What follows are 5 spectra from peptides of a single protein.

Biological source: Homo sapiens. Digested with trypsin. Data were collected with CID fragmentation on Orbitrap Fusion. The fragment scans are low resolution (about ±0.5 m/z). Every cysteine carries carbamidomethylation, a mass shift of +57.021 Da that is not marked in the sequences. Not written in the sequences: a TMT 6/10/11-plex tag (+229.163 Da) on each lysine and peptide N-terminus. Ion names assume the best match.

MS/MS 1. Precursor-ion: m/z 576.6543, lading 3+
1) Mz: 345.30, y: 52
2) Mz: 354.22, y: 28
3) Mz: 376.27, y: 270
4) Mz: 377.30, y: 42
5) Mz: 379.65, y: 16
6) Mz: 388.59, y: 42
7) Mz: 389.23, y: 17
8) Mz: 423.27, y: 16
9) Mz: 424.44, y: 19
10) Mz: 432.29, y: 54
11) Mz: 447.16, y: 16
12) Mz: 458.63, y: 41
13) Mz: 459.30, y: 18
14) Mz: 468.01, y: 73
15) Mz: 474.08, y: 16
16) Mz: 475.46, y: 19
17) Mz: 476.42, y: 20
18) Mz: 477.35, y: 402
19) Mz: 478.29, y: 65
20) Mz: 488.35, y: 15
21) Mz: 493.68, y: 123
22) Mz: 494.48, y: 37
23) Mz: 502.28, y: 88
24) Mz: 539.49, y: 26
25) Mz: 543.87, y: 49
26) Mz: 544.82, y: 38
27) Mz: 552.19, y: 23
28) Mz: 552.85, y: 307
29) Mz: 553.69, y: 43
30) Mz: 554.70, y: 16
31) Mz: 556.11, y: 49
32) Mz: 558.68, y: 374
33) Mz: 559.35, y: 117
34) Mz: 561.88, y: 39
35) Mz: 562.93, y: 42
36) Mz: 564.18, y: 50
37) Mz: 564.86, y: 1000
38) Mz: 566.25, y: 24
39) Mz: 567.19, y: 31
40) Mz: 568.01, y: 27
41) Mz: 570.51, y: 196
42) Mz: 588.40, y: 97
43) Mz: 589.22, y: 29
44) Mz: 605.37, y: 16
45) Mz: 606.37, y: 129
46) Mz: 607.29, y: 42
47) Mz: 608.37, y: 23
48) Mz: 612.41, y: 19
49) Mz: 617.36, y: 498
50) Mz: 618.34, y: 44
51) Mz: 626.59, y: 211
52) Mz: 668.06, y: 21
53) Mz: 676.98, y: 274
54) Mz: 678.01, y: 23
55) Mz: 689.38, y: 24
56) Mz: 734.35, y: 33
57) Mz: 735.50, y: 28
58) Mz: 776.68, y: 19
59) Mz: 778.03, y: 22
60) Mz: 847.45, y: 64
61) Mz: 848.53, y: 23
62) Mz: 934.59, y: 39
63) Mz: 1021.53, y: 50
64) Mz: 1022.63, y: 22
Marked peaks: 376.27 y1 | 477.35 y2 | 606.37 y3 | 354.22 y4²⁺ | 605.37 b3 | 734.35 b4 | 847.45 b5 | 934.59 b6 | 1021.53 b7 | 561.88 b8²⁺ | 626.59 b9²⁺ | 676.98 b10²⁺ | 588.40 y3-H2O | 689.38 y4-H2O | 502.28 b7-H2O²⁺ | 552.85 b8-H2O²⁺ | 617.36 b9-H2O²⁺ | 478.29 y2+i | 589.22 y3-H2O+i | 607.29 y3+i | 848.53 b5+i | 1022.63 b7+i
Interpretation: FLDEISSTETK
How sure: 99%

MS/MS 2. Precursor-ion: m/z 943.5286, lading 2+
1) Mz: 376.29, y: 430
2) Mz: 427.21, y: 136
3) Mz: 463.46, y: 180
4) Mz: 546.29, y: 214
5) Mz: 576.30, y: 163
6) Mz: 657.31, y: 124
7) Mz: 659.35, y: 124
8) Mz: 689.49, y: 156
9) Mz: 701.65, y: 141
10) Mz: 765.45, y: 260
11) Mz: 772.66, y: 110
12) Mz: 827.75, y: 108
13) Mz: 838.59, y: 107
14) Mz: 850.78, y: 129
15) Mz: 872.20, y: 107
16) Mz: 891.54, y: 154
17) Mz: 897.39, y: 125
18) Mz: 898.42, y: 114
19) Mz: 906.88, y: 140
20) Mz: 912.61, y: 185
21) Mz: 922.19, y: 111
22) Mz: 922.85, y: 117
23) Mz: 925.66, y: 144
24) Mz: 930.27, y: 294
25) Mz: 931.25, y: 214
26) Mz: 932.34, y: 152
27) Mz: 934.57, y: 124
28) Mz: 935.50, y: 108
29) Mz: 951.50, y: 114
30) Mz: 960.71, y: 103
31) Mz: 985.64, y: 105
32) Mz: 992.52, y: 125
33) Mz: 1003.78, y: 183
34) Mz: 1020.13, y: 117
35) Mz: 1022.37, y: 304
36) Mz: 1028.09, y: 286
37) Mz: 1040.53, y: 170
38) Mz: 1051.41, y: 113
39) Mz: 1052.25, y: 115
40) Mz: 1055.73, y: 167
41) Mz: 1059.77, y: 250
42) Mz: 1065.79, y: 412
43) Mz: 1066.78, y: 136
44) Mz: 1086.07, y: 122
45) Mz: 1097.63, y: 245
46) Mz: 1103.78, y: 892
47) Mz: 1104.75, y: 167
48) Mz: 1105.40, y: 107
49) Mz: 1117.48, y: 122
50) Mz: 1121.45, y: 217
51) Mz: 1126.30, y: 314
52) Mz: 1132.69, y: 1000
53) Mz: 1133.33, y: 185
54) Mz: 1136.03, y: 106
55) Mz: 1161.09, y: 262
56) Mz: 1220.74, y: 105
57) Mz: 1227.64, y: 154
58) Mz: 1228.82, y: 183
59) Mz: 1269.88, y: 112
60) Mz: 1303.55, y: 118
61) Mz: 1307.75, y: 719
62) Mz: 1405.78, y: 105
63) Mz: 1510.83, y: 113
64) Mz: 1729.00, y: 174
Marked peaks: 376.29 y1 | 546.29 y3 | 659.35 y4 | 772.66 y5 | 992.52 y7 | 1121.45 y8 | 765.45 b4 | 951.50 b6 | 1227.64 b8 | 1510.83 b11 | 934.57 precursor-H2O²⁺
Interpretation: MFQEEGYIIAVK
How sure: 99%

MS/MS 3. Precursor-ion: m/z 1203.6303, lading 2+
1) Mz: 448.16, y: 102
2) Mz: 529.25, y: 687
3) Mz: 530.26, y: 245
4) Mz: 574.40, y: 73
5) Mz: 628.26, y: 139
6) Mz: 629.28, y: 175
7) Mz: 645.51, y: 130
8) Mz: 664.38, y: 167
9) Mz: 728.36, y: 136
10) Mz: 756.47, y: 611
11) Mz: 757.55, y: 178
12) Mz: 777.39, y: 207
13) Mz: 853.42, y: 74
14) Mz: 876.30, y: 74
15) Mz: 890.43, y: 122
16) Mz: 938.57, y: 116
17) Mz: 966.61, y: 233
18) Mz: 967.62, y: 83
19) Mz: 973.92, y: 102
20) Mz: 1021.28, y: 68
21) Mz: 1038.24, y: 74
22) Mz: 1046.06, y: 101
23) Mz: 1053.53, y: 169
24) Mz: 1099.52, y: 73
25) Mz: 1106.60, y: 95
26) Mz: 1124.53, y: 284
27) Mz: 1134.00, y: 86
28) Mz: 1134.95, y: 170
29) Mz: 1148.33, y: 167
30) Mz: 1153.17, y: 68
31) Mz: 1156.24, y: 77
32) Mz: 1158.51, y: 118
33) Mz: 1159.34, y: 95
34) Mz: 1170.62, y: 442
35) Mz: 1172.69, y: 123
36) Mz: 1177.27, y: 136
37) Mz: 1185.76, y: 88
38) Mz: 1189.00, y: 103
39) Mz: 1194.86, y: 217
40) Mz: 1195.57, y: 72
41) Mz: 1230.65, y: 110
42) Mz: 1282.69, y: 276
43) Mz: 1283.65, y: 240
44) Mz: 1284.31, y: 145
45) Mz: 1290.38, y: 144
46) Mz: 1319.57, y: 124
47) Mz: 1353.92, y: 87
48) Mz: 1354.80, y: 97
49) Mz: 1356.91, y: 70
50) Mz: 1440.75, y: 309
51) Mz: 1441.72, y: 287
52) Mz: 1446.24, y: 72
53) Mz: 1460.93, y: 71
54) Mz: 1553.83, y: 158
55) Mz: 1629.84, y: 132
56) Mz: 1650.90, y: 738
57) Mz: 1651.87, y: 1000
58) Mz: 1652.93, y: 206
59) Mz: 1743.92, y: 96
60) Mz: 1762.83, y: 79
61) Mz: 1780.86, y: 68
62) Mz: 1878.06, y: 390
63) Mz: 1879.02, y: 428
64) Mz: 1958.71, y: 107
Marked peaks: 448.16 y3 | 664.38 y5 | 777.39 y6 | 890.43 y7 | 1195.57 y10 | 1440.75 y13 | 1553.83 y14 | 1650.90 y15 | 1878.06 y17 | 529.25 b3 | 628.26 b4 | 756.47 b5 | 853.42 b6 | 966.61 b7 | 1629.84 b14 | 728.36 a5 | 938.57 a7 | 1053.53 y8 or b8 | 1106.60 b9-H2O or y9-H2O | 1124.53 y9 or b9 | 1282.69 y11 or b11 | 1194.86 precursor-H2O²⁺ | 530.26 b3+i | 757.55 b5+i | 967.62 b7+i | 1441.72 y13+i | 1879.02 y17+i
Interpretation: SPDVQPISASAAYILSEICR
How sure: 99%

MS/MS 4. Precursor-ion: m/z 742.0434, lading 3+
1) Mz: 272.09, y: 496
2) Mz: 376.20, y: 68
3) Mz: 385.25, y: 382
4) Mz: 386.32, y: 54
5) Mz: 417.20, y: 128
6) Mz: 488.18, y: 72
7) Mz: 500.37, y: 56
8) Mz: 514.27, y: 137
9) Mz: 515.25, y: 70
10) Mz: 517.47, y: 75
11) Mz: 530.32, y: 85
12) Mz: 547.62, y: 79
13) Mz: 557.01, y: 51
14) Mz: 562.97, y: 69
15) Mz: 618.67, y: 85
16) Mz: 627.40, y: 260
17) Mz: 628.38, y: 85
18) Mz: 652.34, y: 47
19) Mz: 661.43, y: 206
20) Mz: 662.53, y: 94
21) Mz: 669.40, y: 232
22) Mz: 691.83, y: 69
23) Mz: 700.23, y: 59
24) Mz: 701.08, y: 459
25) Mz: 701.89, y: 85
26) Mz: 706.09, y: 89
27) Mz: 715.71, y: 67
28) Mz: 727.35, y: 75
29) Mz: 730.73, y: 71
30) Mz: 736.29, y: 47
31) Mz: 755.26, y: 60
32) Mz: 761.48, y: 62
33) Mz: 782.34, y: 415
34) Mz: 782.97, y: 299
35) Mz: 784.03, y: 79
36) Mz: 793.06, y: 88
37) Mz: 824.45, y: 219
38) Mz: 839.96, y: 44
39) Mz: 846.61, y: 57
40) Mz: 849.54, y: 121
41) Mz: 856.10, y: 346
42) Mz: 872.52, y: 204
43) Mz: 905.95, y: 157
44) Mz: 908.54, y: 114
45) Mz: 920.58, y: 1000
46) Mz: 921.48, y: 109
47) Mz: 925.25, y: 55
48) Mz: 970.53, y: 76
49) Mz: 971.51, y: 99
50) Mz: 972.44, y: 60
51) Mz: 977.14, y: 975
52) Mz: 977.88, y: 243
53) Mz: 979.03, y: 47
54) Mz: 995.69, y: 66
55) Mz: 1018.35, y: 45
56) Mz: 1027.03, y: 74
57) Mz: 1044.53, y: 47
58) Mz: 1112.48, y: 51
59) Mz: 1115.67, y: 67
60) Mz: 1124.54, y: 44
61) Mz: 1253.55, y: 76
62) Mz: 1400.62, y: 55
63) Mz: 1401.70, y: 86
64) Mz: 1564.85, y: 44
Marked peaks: 272.09 y2 | 385.25 y3 | 514.27 y4 | 661.43 y5 | 824.45 y6 | 971.51 y7 | 517.47 b3 | 761.48 b5 | 908.54 b6 | 995.69 b7 | 1124.54 b8 | 562.97 b8²⁺ | 1253.55 b9 | 627.40 b9²⁺ | 1400.62 b10 | 701.08 b10²⁺ | 782.34 b11²⁺ | 856.10 b12²⁺ | 920.58 b13²⁺ | 977.14 b14²⁺ | 691.83 b10-H2O²⁺ | 386.32 y3+i | 662.53 y5+i | 972.44 y7+i
Interpretation: SLSPFFSEEFYFEIPR
How sure: 99%

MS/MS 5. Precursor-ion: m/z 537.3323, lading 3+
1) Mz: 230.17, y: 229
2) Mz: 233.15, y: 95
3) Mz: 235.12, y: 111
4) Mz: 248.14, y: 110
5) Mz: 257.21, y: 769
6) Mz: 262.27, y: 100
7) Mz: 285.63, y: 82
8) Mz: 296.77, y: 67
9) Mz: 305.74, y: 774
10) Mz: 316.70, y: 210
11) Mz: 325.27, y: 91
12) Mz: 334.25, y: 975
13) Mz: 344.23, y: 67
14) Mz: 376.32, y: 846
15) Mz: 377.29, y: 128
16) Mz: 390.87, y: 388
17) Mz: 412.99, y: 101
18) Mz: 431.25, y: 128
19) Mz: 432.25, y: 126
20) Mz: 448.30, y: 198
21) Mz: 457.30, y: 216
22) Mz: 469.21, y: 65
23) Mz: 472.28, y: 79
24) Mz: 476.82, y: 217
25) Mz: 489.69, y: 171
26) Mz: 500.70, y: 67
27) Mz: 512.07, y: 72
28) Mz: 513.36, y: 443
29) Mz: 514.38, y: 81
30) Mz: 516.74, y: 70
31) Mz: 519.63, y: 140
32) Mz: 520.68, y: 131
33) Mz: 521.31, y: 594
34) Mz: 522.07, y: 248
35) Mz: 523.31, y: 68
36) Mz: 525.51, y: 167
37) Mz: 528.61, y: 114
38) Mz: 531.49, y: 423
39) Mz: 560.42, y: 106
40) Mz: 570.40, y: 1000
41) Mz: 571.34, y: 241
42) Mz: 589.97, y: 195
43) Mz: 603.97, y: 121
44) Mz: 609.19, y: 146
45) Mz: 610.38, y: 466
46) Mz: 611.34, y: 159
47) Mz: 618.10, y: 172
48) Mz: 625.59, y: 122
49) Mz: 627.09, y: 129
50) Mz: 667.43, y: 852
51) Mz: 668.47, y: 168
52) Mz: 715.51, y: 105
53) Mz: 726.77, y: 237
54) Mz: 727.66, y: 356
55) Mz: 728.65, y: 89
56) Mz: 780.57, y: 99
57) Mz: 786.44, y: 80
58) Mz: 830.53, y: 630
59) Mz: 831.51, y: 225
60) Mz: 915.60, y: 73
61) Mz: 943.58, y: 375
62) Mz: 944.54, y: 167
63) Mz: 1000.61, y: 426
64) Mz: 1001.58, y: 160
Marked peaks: 376.32 y1 | 513.36 y2 | 257.21 y2²⁺ | 610.38 y3 | 305.74 y3²⁺ | 780.57 y5 | 390.87 y5²⁺ | 344.23 b1 | 457.30 b2 | 570.40 b3 | 830.53 b5 | 1000.61 b7 | 500.70 b7²⁺ | 618.10 b9²⁺ | 915.60 a6 | 334.25 y4²⁺ or b4²⁺ | 667.43 y4 or b4 | 943.58 y6 or b6 | 531.49 precursor-H2O³⁺ | 377.29 y1+i | 514.38 y2+i | 571.34 b3+i | 611.34 y3+i | 831.51 b5+i | 1001.58 b7+i
Interpretation: NLLPYLGPHK
How sure: 99%

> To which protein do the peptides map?
Ras GTPase-activating protein 2 (RASA2, Q15283).

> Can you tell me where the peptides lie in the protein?
NLLPYLGPHK (49-58), SLSPFFSEEFYFEIPR (82-97), SPDVQPISASAAYILSEICR (336-355), MFQEEGYIIAVK (572-583), FLDEISSTETK (585-595).

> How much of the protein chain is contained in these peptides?
69/850 residues (8%).